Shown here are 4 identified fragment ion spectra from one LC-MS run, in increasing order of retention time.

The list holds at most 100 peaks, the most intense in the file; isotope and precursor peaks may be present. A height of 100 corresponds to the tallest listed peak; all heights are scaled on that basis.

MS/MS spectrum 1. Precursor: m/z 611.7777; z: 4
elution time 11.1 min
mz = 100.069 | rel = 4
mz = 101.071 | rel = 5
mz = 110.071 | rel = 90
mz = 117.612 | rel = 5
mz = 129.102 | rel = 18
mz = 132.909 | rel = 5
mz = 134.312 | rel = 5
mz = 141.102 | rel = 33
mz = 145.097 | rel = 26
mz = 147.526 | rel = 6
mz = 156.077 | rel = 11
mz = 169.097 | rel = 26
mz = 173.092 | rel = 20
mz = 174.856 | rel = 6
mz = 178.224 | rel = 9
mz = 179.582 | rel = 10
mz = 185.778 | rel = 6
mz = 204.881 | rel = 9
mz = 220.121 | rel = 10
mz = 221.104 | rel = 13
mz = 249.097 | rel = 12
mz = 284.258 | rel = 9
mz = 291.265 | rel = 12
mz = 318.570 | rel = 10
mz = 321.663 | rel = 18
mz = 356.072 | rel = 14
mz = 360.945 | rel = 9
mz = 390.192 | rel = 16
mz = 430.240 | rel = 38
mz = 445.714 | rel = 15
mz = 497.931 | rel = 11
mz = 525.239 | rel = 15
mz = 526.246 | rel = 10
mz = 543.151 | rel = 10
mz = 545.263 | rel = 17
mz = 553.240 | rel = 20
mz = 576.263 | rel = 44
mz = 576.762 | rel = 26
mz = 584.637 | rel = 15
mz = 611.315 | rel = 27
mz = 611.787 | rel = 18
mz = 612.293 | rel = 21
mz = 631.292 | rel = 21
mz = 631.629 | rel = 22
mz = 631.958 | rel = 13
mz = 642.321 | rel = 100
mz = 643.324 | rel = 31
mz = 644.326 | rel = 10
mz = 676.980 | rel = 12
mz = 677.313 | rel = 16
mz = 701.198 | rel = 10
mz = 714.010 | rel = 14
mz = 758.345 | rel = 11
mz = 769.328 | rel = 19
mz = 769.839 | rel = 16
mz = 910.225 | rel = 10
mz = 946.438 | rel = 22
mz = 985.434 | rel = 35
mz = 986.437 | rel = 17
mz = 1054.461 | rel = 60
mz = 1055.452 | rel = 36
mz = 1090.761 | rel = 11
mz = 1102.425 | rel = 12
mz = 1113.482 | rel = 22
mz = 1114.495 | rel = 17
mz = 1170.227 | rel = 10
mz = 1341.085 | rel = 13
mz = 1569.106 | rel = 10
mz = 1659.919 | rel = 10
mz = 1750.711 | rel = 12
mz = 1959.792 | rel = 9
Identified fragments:
430.240,y4
545.263,y5 +D
642.321,y6 +P
321.663,y6++
390.192,y7++ +H
946.438,y18++
631.292,y18+++
676.980,y19+++ +H
173.092,b2 +TA
553.240,b5 +DQH
769.328,b15++
445.714,y8-NH3++
145.097,a2
525.239,a5
141.102,int(AP-CO)
169.097,int(AP)
101.071,immonium Q
110.071,immonium H
526.246,a5 M+1
631.629,y18+++ M+1
631.958,y18+++ M+2
643.324,y6 M+1
644.326,y6 M+2
677.313,y19+++ M+1
Top hit: TADQHPQARDSSGADQHPDSAPR, 0.90
PTMs: none | Formula: C97H150N36O39 | Explained intensity: 47% | Neutral mass: 2443.082 Da

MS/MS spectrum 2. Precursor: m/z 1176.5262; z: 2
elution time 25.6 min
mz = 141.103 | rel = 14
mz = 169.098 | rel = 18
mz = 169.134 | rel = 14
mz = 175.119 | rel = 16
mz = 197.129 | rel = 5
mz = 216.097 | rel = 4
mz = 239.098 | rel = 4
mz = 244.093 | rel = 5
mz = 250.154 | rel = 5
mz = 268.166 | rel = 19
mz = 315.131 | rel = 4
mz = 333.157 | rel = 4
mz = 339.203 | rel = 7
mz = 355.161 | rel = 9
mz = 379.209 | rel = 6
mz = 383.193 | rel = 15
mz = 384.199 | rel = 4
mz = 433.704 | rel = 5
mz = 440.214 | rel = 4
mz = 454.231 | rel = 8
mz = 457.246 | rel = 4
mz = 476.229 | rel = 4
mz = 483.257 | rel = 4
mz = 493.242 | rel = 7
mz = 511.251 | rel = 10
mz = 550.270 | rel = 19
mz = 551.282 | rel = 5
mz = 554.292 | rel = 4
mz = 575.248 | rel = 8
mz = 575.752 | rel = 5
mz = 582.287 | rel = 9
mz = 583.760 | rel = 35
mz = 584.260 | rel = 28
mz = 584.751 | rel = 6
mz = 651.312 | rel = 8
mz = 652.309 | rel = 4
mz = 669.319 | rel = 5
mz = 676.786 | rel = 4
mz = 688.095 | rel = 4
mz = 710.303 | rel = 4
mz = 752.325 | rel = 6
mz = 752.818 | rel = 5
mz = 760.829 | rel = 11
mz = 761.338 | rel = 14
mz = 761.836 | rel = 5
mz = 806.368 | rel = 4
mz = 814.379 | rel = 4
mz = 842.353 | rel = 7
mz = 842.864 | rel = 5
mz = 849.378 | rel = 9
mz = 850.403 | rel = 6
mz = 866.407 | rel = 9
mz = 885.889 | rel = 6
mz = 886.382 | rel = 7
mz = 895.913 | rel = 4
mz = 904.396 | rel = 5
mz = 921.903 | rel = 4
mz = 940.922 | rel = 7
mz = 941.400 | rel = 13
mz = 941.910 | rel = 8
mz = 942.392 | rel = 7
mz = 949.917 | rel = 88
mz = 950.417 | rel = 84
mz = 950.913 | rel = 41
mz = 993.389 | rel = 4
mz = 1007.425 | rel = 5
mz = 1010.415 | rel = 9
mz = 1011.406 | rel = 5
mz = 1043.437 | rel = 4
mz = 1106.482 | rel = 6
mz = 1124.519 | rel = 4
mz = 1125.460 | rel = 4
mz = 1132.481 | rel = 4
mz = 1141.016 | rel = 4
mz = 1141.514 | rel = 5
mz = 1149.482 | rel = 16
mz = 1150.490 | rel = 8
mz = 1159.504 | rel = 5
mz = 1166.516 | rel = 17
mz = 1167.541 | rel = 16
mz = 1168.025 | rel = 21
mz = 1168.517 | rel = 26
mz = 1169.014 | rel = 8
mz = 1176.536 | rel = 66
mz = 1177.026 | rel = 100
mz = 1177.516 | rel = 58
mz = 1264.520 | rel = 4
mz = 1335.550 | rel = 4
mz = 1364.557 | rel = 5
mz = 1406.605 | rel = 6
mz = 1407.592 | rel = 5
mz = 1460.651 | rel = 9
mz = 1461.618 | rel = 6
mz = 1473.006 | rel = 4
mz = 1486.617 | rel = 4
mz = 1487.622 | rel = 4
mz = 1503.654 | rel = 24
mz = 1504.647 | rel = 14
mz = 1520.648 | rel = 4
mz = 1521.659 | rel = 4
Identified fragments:
175.119,y1 +R
379.209,y3 +GF
550.270,y5 +GN
866.407,y7 +C(cam)R
1166.516,y10 +NGE
676.786,y12++ +AD
1520.648,y14 +PA
760.829,y14++
842.353,y15++ +Y
885.889,y16++ +S
949.917,y18++ +GA
1007.425,y19++ +D
1141.016,y22++ +PVA
169.098,b2 +AP
268.166,b3 +V
339.203,b4 +A
454.231,b5 +D
511.251,b6 +G
582.287,b7 +A
669.319,b8 +S
1486.617,b16
476.229,y4-NH3
849.378,y7-NH3
1149.482,y10-NH3
1264.520,y11-NH3
1335.550,y12-NH3
1406.605,y13-NH3
1503.654,y14-NH3
752.325,y14-NH3++
940.922,y18-H2O++
941.400,y18-NH3++
1132.481,y22-NH3++
250.154,b3-H2O
493.242,b6-H2O
651.312,b8-H2O
814.379,b9-H2O
921.903,b19-NH3++
141.103,a2
483.257,a6
554.292,a7
1167.541,prec-H2O++
1168.025,prec-NH3++
169.134,int(PV-CO)
197.129,int(PV)
216.097,int(GAS)
244.093,int(ADG)
315.131,int(ADGA)
355.161,int(PAAD)
383.193,int(PVAD)
440.214,int(PVADG)
384.199,int(PVAD) M+1
652.309,b8-H2O M+1
761.338,y14++ M+1
761.836,y14++ M+2
886.382,y16++ M+1
941.910,y18-NH3++ M+1
950.417,y18++ M+1
950.913,y18++ M+2
1141.514,y22++ M+1
1150.490,y10-NH3 M+1
1168.517,prec-NH3++ M+1
1169.014,prec-NH3++ M+2
1487.622,b16 M+1
1504.647,y14-NH3 M+1
1521.659,y14 M+1
Top hit: APVADGASYPAADNGEC(cam)RGNGFR, 0.99
PTMs: carbamidomethylation on C17 | Formula: C97H146N32O35S | Explained intensity: 63% | Neutral mass: 2351.038 Da

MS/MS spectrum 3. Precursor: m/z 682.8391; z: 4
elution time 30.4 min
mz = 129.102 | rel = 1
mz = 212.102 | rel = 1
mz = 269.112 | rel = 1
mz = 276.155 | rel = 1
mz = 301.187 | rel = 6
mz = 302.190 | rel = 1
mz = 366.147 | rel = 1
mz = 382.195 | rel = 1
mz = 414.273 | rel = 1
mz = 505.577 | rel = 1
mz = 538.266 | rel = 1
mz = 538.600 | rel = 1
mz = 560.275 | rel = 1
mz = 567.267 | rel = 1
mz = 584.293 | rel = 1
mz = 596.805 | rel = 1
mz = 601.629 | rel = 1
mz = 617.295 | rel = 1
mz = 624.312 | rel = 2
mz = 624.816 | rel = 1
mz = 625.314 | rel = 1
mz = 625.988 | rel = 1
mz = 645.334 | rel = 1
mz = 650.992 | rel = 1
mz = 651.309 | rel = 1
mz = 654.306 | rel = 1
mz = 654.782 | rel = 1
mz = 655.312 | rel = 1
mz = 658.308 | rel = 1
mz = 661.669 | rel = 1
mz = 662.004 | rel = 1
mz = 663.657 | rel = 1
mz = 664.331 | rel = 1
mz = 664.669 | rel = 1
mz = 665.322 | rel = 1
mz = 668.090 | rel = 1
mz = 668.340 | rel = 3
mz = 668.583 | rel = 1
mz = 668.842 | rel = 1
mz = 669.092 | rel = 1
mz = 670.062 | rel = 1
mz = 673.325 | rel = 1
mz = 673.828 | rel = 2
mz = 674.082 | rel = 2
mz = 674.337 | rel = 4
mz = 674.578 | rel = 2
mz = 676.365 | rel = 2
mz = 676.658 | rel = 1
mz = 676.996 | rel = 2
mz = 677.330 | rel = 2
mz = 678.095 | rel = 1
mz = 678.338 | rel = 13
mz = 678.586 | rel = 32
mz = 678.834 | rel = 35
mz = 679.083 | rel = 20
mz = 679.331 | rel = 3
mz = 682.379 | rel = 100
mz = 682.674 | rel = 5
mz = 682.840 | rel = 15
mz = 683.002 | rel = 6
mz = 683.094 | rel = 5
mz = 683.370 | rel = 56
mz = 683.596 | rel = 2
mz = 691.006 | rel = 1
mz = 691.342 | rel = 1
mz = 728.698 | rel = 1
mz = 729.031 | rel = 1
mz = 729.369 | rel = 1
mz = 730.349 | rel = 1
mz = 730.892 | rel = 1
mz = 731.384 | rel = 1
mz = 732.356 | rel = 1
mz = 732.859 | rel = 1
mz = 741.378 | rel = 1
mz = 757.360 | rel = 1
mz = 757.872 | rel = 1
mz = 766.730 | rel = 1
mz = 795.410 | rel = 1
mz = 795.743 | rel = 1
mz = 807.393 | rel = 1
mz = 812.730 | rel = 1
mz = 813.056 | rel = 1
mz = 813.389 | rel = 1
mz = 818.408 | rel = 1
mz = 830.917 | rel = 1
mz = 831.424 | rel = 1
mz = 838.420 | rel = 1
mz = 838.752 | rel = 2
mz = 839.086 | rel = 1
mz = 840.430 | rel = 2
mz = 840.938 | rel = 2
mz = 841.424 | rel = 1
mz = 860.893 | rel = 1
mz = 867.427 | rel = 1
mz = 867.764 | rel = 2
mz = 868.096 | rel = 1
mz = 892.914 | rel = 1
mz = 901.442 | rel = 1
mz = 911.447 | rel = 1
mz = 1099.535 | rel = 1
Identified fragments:
276.155,y2 +EK
624.312,y10++
757.360,y12++ +HE
538.266,y13+++ +V
691.006,y17+++
728.698,y18+++ +L
795.410,y20+++ +SL
596.805,y20++++
838.420,y21+++ +E
867.427,y22+++ +S
741.378,b13++
818.408,b21+++
129.102,y1-H2O
567.267,y9-NH3++
1099.535,b10-NH3
668.340,b12-NH3++
732.356,b13-H2O++
678.338,prec-H2O++++
678.586,prec-NH3++++
682.840,prec++++
538.600,y13+++ M+1
624.816,y10++ M+1
625.314,y10++ M+2
668.842,b12-NH3++ M+1
678.834,prec-NH3++++ M+1
679.083,prec-NH3++++ M+2
679.331,prec-NH3++++ M+3
683.094,prec++++ M+1
691.342,y17+++ M+1
729.031,y18+++ M+1
729.369,y18+++ M+2
732.859,b13-H2O++ M+1
795.743,y20+++ M+1
838.752,y21+++ M+1
839.086,y21+++ M+2
867.764,y22+++ M+1
868.096,y22+++ M+2
Top hit: QSESLLTKNDVHEPHLFHNPEEK, 0.90
PTMs: none | Formula: C119H182N34O40 | Explained intensity: 40% | Neutral mass: 2727.327 Da

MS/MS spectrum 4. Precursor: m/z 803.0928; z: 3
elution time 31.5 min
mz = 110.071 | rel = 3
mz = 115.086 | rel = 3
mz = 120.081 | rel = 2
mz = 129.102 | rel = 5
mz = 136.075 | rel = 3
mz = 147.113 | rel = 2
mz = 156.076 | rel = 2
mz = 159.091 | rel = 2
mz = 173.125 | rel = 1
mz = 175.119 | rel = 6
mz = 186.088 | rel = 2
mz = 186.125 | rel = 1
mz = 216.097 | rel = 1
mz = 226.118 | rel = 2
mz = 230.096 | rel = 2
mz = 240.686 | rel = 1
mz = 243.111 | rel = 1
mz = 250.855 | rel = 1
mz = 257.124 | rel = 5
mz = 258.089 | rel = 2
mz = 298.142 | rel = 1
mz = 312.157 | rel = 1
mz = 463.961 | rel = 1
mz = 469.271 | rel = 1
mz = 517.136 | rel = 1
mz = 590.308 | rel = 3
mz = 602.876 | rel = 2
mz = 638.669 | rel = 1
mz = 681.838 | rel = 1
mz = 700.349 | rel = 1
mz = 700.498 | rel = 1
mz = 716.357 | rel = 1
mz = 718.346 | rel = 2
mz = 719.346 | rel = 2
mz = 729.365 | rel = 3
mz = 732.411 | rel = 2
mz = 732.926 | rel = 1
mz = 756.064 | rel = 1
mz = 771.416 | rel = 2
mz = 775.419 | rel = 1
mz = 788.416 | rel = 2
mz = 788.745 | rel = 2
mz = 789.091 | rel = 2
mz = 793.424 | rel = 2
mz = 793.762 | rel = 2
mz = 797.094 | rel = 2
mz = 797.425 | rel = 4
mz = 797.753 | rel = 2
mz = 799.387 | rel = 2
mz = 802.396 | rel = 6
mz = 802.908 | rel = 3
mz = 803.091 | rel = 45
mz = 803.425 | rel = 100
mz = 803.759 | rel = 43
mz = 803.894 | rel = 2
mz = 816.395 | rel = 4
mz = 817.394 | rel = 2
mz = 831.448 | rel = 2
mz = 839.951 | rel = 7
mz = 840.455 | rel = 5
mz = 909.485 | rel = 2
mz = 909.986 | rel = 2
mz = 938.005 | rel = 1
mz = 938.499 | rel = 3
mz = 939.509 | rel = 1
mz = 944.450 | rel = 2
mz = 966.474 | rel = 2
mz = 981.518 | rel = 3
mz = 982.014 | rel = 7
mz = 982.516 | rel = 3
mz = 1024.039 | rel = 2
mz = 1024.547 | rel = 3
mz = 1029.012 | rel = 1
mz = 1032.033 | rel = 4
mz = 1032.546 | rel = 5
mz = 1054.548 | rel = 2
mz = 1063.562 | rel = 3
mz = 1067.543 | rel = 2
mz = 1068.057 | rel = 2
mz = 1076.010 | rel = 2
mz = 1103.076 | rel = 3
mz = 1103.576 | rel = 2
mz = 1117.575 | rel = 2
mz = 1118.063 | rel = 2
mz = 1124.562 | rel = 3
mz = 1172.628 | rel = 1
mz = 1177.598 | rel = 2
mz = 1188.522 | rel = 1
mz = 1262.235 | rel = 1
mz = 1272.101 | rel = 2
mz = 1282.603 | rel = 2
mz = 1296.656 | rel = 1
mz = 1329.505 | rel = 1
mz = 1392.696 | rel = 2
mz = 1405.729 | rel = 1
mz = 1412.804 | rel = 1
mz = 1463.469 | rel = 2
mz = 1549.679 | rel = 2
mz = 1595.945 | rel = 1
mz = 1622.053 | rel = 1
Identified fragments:
175.119,y1 +R
590.308,y5
816.395,y7 +PE
944.450,y8 +Q
839.951,y15++
257.124,b3 +AAN
729.365,b8
732.411,b15++
909.485,b18++ +QPE
1024.039,b21++ +ATG
799.387,y7-NH3
831.448,y15-NH3++
938.005,y17-NH3++
981.518,y18-NH3++
1032.033,y19-NH3++
1067.543,y20-NH3++
1124.562,y21-NH3++
1177.598,b13-NH3
115.086,a2
797.094,prec-H2O+++
797.425,prec-NH3+++
803.091,prec+++
298.142,int(PEA)
159.091,immonium W
797.753,prec-NH3+++ M+1
803.425,prec+++ M+1
803.759,prec+++ M+2
817.394,y7 M+1
840.455,y15++ M+1
909.986,b18++ M+1
938.499,y17-NH3++ M+1
982.014,y18-NH3++ M+1
982.516,y18-NH3++ M+2
1024.547,b21++ M+1
Top hit: AANATSGRPPSIALRQPEATGWR, 0.90
PTMs: none | Formula: C103H167N35O32 | Explained intensity: 69% | Neutral mass: 2406.257 Da

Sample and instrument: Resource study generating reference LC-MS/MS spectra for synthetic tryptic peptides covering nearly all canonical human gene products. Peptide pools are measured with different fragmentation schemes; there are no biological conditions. Conditions of this sample: run type: standard. Fragmentation was carried out by HCD. Material: synthetic peptides.